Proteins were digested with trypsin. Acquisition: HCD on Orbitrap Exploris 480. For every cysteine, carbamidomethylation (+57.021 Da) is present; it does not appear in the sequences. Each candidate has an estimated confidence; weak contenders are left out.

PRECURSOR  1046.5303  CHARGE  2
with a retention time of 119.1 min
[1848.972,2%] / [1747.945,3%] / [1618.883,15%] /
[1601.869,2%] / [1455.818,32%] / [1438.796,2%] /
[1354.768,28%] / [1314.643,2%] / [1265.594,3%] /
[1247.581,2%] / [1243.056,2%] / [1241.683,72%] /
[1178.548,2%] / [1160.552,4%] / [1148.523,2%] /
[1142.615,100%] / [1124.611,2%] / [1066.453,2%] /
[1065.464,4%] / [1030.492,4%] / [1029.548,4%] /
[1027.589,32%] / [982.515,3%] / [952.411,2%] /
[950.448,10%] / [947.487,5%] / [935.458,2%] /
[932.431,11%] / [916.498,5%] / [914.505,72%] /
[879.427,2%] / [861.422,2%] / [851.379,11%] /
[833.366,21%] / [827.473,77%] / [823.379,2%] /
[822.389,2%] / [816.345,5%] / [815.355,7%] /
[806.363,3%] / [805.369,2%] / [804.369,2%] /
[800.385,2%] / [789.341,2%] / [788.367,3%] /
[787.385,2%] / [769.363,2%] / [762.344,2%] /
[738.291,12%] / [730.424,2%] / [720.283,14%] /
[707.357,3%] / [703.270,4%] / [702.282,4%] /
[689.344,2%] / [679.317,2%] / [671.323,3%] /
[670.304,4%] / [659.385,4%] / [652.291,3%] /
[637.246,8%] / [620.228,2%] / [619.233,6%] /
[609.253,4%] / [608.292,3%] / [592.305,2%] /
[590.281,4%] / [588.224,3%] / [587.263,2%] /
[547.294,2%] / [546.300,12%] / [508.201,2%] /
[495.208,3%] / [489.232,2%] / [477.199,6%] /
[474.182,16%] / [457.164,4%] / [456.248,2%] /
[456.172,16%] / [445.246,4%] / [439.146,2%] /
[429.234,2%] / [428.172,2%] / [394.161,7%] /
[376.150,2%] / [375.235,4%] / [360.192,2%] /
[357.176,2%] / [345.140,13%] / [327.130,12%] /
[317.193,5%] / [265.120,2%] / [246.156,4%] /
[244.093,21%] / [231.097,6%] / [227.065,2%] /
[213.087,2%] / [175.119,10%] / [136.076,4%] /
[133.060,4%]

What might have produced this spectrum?
DQTEYTLVDLSPALTQAAR (confidence 99%)

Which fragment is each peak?
175.119: y1 +R, 246.156: y2 +A, 317.193: y3 +A, 546.300: y5 +TQ, 659.385: y6 +L, 730.424: y7 +A, 827.473: y8 +P, 914.505: y9 +S, 1027.589: y10 +L, 1142.615: y11 +D, 1241.683: y12 +V, 1354.768: y13 +L, 1455.818: y14 +T, 1618.883: y15 +Y, 1848.972: y17 +TE, 244.093: b2 +DQ, 345.140: b3 +T, 474.182: b4 +E, 637.246: b5 +Y, 738.291: b6 +T, 851.379: b7 +L, 950.448: b8 +V, 1065.464: b9 +D, 1178.548: b10 +L, 1265.594: b11 +S, 1124.611: y11-H2O, 1438.796: y14-NH3, 227.065: b2-NH3, 327.130: b3-H2O, 456.172: b4-H2O, 619.233: b5-H2O, 720.283: b6-H2O, 833.366: b7-H2O, 932.431: b8-H2O, 1160.552: b10-H2O, 1247.581: b11-H2O, 609.253: a5, 823.379: a7, 213.087: internal TE-H2O, 231.097: internal TE, 265.120: internal YT, 376.150: internal TEY-H2O, 394.161: internal TEY, 429.234: internal TLVD, 495.208: internal TEYT, 136.076: imm. Y

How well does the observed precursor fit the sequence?
Calculated m/z: 1046.5315; error: -1.1 ppm.